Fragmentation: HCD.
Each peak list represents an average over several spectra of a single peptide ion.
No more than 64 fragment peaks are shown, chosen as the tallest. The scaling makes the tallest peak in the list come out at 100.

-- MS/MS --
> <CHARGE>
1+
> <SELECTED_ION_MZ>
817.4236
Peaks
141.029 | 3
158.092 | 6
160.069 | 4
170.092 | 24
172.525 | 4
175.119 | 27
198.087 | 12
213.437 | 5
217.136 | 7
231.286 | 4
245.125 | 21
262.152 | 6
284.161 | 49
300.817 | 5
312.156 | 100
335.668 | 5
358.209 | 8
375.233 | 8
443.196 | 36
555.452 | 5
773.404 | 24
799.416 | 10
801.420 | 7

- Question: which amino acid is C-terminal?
  Arginine (R)

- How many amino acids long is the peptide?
  7 residues in total.

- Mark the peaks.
  175.119 → y1
262.152 → y2
375.233 → y3
312.156 → b3
443.196 → b4
284.161 → a3
799.416 → precursor-H2O

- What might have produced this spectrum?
  D(-h2o)TLMISR
Conf.: probable, 95%

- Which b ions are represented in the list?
  b3 and b4.

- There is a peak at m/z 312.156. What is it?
  The ion observed at m/z 312.156 is b3. It represents the first 3 residues (DTL), charge 1+.